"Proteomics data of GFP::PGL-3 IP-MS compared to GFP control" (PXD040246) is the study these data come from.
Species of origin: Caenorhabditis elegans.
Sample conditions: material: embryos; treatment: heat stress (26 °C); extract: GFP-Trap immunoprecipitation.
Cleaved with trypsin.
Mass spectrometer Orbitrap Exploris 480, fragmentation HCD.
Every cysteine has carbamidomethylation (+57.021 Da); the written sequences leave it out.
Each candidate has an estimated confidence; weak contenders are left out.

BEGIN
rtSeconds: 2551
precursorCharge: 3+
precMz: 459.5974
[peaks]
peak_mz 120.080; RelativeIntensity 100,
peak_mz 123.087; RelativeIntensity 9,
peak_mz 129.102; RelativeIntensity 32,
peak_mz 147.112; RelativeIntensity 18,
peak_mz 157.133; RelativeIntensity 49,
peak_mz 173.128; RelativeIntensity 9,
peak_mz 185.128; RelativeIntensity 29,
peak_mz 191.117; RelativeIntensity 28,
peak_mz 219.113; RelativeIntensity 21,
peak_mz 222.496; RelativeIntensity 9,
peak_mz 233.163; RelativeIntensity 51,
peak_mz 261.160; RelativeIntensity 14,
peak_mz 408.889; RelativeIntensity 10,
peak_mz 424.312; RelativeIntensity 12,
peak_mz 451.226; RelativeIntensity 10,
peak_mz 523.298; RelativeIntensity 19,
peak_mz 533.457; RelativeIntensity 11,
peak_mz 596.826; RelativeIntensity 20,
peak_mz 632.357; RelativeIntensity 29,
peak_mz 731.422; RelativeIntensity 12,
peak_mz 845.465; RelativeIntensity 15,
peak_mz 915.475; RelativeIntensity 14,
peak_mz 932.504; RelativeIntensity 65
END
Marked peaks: y(1) (147.112) | y(5) (632.357) | y(6) (731.422) | y(7) (845.465) | y(8) (932.504) | y(9)++ (523.298) | y(10)++ (596.826) | b(2) (185.128) | y(1)-H2O (129.102) | y(8)-NH3 (915.475) | a(2) (157.133) | AF-CO internal (191.117) | AF internal (219.113) | FL-CO internal (233.163) | FL internal (261.160) | F immonium (120.080)
Candidates:
#1 LAFLSNVEDLKK [99%]
Mods: none; Chemical formula: C63H105N15O19; Calculated monoisotopic mass: 1375.7711 Da; Explained intensity: 88%; Protein match: CRAL-TRIO domain-containing protein (CELE_T03F7.7, Q8I4G3); Taxon: Caenorhabditis elegans; Observed mass: 1375.770 Da; Residues whose order the peaks leave open: L1-A2, E8-K11